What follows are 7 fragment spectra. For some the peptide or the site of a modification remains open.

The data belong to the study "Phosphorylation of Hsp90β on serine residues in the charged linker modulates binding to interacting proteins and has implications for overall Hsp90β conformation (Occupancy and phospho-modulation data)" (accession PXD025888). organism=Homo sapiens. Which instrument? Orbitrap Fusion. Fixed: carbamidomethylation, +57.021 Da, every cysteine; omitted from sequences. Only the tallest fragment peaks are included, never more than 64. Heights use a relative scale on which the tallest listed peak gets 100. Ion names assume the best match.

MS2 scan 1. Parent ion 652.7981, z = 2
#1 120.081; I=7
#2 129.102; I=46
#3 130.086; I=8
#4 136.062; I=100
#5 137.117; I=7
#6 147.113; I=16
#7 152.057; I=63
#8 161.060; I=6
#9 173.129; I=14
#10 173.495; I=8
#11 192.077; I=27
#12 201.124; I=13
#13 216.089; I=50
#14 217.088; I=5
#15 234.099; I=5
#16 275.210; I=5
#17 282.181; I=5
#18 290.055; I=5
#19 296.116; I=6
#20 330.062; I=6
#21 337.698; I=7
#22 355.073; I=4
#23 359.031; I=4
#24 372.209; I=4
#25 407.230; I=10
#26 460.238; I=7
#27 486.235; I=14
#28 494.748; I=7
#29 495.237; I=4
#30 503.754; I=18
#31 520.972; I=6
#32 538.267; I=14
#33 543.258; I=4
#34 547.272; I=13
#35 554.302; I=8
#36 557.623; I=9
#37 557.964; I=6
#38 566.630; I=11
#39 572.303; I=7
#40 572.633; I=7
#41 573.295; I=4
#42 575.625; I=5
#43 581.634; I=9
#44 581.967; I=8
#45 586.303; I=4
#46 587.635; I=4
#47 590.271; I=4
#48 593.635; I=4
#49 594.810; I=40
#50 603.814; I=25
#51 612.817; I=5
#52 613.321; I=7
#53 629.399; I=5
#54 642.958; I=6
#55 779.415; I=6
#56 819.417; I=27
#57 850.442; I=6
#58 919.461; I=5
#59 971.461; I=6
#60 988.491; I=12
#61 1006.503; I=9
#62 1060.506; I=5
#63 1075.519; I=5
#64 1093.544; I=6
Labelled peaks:
m/z 147.113: y1 +K
m/z 407.230: y3 +PY
m/z 779.415: y6 +SRE
m/z 850.442: y7 +A
m/z 201.124: b2 +LS
m/z 129.102: y1-H2O
m/z 130.086: y1-NH3
m/z 919.461: y8-H3PO4
m/z 460.238: y8-H3PO4(2+)
m/z 1006.503: y9-H3PO4
m/z 503.754: y9-H3PO4(2+)
m/z 1093.544: y10-H3PO4
m/z 547.272: y10-H3PO4(2+)
m/z 1060.506: b10-H3PO4
m/z 173.129: a2
m/z 603.814: precursor-H3PO4(2+)
Best match: LSSS[+79.9663]ASREPYK (confidence 0.90) / LSS[+79.9663]SASREPYK (confidence 0.05)
Bonds covered: 5 of 10

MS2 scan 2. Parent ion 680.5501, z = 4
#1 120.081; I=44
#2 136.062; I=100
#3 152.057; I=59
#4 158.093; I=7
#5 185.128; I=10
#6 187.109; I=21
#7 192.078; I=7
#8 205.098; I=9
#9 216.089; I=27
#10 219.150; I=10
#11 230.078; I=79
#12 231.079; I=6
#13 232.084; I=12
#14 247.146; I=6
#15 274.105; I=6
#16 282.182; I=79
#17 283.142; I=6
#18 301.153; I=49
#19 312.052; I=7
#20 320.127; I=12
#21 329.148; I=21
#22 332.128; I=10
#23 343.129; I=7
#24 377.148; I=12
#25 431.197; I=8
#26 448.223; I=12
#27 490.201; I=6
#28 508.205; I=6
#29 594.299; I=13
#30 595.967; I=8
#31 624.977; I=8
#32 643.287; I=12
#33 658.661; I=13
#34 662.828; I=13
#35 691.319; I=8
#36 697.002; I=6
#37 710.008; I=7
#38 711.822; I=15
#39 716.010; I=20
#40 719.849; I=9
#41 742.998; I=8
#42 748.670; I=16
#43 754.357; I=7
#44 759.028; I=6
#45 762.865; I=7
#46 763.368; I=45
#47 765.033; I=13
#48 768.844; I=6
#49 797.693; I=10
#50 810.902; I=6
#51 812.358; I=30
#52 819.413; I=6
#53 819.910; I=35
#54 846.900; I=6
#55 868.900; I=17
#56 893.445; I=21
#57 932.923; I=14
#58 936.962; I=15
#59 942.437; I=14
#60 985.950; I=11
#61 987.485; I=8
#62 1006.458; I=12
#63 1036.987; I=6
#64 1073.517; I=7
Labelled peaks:
m/z 185.128: y1 +R[+10.0083]
m/z 282.182: y2 +P
m/z 643.287: y12(2+)
m/z 711.822: y13(2+) +H
m/z 768.844: y14(2+) +N
m/z 812.358: y15(2+) +S
m/z 868.900: y16(2+) +L
m/z 942.437: y17(2+) +F
m/z 985.950: y18(2+) +S
m/z 691.319: y19(3+) +T
m/z 748.670: y21(3+) +GD
m/z 797.693: y22(3+) +F
m/z 230.078: b3 +GGD
m/z 329.148: b4 +V
m/z 216.089: y3-H2O(2+)
m/z 594.299: y12-H3PO4(2+)
m/z 662.828: y13-H3PO4(2+)
m/z 719.849: y14-H3PO4(2+)
m/z 763.368: y15-H3PO4(2+)
m/z 819.910: y16-H3PO4(2+)
m/z 893.445: y17-H3PO4(2+)
m/z 936.962: y18-H3PO4(2+)
m/z 987.485: y19-H3PO4(2+)
m/z 301.153: a4
m/z 205.098: internal FG
m/z 219.150: internal VF-CO
m/z 247.146: internal VF
m/z 274.105: internal GDT
m/z 320.127: internal FGD
m/z 120.081: imm F
m/z 231.079: b3 M+1
Best match: GGDVFGDTSFLSNHGGSSGSTHR[+10.0083]S[+79.9663]PR[+10.0083] (confidence 0.75) / GGDVFGDTSFLSNHGGS[+79.9663]SGSTHR[+10.0083]SPR[+10.0083] (confidence 0.10) / GGDVFGDTSFLSNHGGSS[+79.9663]GSTHR[+10.0083]SPR[+10.0083] (confidence 0.05)

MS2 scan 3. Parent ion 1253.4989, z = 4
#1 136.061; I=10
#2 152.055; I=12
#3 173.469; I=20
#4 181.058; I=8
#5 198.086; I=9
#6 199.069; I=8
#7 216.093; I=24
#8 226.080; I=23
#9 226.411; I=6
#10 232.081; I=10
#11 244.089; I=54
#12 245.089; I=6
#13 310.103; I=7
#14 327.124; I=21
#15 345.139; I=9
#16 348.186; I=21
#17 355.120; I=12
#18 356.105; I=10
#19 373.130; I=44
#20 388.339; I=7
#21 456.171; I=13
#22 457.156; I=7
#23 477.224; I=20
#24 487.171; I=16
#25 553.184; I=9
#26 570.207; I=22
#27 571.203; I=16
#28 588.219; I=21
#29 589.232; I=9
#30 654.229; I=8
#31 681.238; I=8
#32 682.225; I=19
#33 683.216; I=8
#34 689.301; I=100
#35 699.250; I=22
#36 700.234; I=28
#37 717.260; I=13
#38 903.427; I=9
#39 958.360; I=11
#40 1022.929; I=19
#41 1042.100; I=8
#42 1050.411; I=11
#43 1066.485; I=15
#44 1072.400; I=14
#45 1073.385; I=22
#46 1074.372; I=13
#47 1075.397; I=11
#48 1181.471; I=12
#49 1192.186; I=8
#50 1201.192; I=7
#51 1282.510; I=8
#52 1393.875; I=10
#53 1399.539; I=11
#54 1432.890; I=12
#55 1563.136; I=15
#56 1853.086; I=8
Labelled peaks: none made
Best match: no confident match

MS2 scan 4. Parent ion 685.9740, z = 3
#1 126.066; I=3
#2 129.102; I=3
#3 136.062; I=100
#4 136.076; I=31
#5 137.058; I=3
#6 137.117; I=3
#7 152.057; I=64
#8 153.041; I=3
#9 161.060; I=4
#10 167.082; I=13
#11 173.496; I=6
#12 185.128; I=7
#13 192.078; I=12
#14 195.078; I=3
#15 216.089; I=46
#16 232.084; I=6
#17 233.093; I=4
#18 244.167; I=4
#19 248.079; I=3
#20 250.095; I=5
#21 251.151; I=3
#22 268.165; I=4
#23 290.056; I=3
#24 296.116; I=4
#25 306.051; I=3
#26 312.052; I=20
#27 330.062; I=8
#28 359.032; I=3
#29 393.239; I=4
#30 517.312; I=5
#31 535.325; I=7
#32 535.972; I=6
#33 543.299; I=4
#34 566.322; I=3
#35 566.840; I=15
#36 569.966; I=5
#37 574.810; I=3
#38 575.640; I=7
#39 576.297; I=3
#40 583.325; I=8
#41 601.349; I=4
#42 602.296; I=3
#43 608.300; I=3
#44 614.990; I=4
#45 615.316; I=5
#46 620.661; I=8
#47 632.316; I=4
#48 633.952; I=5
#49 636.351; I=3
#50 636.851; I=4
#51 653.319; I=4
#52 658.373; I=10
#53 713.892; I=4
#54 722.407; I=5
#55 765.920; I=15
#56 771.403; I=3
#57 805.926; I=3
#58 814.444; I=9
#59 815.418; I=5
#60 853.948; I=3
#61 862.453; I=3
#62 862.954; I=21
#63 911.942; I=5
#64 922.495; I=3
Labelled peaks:
m/z 185.128: y1 +R[+10.0083]
m/z 535.325: y4 +PSR[+10.0083]
m/z 268.165: y4(2+)
m/z 393.239: y6(2+) +HI
m/z 566.840: y9(2+) +PIH
m/z 771.403: y12(2+) +QNS[+79.9663]
m/z 517.312: y4-H2O
m/z 601.349: y10-H3PO4(2+)
m/z 658.373: y11-H3PO4(2+)
m/z 722.407: y12-H3PO4(2+)
m/z 765.920: y13-H3PO4(2+)
m/z 814.444: y14-H3PO4(2+)
m/z 233.093: b2-H3PO4
m/z 653.319: precursor-H3PO4(3+)
m/z 136.076: imm Y
Best match: YS[+79.9663]PSQNS[+79.9663]PIHHIPSR[+10.0083]R[+10.0083] (confidence 0.98)
Bonds covered: 5 of 15

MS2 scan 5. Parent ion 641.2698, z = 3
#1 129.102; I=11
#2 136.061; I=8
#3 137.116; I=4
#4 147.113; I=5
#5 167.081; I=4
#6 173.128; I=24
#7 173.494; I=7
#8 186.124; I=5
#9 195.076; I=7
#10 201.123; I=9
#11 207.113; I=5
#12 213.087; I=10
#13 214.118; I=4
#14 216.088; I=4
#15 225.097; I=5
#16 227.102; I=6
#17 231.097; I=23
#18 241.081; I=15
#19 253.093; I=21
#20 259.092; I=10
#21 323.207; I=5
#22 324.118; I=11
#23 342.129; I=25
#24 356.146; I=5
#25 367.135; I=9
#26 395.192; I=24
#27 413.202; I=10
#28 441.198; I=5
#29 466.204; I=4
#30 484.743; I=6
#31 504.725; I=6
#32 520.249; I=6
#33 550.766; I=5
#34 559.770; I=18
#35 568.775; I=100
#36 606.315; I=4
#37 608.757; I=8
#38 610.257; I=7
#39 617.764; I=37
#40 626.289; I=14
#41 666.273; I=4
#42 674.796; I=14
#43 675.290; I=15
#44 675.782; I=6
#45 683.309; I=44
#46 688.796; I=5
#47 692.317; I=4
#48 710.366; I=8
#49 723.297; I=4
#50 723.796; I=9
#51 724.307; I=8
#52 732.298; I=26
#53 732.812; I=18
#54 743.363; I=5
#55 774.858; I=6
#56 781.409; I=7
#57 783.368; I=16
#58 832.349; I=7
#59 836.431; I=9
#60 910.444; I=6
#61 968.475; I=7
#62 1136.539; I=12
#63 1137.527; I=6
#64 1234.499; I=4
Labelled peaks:
m/z 147.113: y1 +K
m/z 504.725: y9(2+)
m/z 1234.499: y11 +PE
m/z 617.764: y11(2+)
m/z 675.290: y12(2+) +D
m/z 732.298: y13(2+) +N
m/z 832.349: y15(2+) +TV
m/z 259.092: b2 +EE
m/z 732.812: b13(2+)
m/z 129.102: y1-H2O
m/z 710.366: y7-H3PO4
m/z 781.409: y8-H3PO4
m/z 910.444: y9-H3PO4
m/z 520.249: y10-H3PO4(2+)
m/z 1136.539: y11-H3PO4
m/z 568.775: y11-H3PO4(2+)
m/z 608.757: y11-H2O(2+)
m/z 626.289: y12-H3PO4(2+)
m/z 666.273: y12-H2O(2+)
m/z 683.309: y13-H3PO4(2+)
m/z 723.297: y13-H2O(2+)
m/z 783.368: y15-H3PO4(2+)
m/z 241.081: b2-H2O
m/z 342.129: b3-H2O
m/z 441.198: b4-H2O
m/z 723.796: b13-H2O(2+)
m/z 724.307: b13-NH3(2+)
m/z 231.097: a2
m/z 173.128: internal TV-CO
m/z 186.124: internal VN-CO
m/z 201.123: internal TV
m/z 213.087: internal DP
m/z 214.118: internal VN
m/z 227.102: internal PE
m/z 356.146: internal PEE
m/z 675.782: y12(2+) M+1
m/z 1137.527: y11-H3PO4 M+1
Best match: EETVNDPEEAGHRSGS[+79.9663]K (confidence 0.70) / EETVNDPEEAGHRS[+79.9663]GSK (confidence 0.30)

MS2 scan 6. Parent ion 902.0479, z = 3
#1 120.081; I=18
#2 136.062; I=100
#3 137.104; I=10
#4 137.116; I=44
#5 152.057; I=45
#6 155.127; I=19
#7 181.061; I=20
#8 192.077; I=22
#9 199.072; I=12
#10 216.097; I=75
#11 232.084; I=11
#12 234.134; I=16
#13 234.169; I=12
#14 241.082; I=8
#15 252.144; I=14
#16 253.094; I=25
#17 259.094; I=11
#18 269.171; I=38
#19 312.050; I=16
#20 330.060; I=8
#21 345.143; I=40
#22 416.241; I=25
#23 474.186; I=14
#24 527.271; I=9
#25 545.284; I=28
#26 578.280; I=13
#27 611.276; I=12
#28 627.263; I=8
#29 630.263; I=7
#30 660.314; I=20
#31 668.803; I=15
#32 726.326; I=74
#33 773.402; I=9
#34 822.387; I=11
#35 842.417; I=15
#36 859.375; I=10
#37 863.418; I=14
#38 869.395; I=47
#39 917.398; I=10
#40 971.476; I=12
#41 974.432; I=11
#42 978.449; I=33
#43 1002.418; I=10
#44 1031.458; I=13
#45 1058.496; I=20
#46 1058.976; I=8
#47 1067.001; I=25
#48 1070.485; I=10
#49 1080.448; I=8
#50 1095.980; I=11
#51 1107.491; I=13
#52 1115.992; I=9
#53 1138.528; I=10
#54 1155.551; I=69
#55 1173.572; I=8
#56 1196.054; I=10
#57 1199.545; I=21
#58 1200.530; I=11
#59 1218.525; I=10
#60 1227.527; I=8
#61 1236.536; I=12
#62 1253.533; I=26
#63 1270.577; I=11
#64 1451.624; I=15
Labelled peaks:
m/z 155.127: y1 +K[+8.0142]
m/z 269.171: y2 +N
m/z 416.241: y3 +F
m/z 545.284: y4 +E
m/z 660.314: y5 +D
m/z 773.402: y6 +I
m/z 1253.533: y10
m/z 627.263: y10(2+)
m/z 1115.992: y18(2+)
m/z 216.097: b2 +SQ
m/z 345.143: b3 +E
m/z 474.186: b4 +E
m/z 822.387: b7 +PK[+8.0142]D
m/z 1070.485: b9 +TF
m/z 1199.545: b10 +E
m/z 668.803: b11(2+) +H
m/z 1451.624: b12 +D
m/z 726.326: b12(2+)
m/z 1080.448: b18(2+)
m/z 1218.525: b20(2+) +EF
m/z 137.116: y1-H2O
m/z 252.144: y2-NH3
m/z 527.271: y4-H2O
m/z 842.417: y7-H3PO4
m/z 971.476: y8-H3PO4
m/z 1058.496: y9-H3PO4
m/z 1155.551: y10-H3PO4
m/z 1236.536: y10-NH3
m/z 578.280: y10-H3PO4(2+)
m/z 1270.577: y11-H3PO4
m/z 1058.976: y17-NH3(2+)
m/z 1067.001: y18-H3PO4(2+)
m/z 1107.491: y18-NH3(2+)
m/z 1196.054: y20-H3PO4(2+)
m/z 199.072: b2-NH3
m/z 917.398: b16-H3PO4(2+)
m/z 1031.458: b18-H3PO4(2+)
m/z 1095.980: b19-H3PO4(2+)
m/z 869.395: precursor-H3PO4(3+)
m/z 234.169: internal PK[+8.0142]
m/z 241.082: internal EE-H2O
m/z 253.094: internal HD
m/z 259.094: internal EE
m/z 120.081: imm F
m/z 1200.530: b10 M+1
Best match: SQEEPK[+8.0142]DTFEHDPSES[+79.9663]IDEFNK[+8.0142] (confidence 0.95)
Bonds covered: 14 of 21

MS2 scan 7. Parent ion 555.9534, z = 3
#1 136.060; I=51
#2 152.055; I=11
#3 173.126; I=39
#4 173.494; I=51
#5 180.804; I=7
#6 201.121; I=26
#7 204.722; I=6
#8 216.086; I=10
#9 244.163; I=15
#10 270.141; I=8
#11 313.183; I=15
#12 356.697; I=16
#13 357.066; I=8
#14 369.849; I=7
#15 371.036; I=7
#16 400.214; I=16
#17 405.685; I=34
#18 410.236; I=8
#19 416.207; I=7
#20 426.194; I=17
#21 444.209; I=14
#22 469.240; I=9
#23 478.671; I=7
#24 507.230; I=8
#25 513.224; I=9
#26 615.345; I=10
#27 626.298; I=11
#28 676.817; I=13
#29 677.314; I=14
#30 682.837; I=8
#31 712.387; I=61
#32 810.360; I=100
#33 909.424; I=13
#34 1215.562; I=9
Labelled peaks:
m/z 244.163: y2 +PK
m/z 626.298: y5 +SKS[+79.9663]
m/z 810.360: y7 +PS
m/z 405.685: y7(2+)
m/z 909.424: y8 +V
m/z 676.817: y13(2+)
m/z 201.121: b2 +LS
m/z 313.183: y3-H3PO4
m/z 615.345: y6-H3PO4
m/z 712.387: y7-H3PO4
m/z 356.697: y7-H3PO4(2+)
m/z 173.126: a2
m/z 400.214: internal PSSK
m/z 677.314: y13(2+) M+1
Best match: LSLSEGGLVPSSKS[+79.9663]PK (confidence 0.95)
Bonds covered: 6 of 15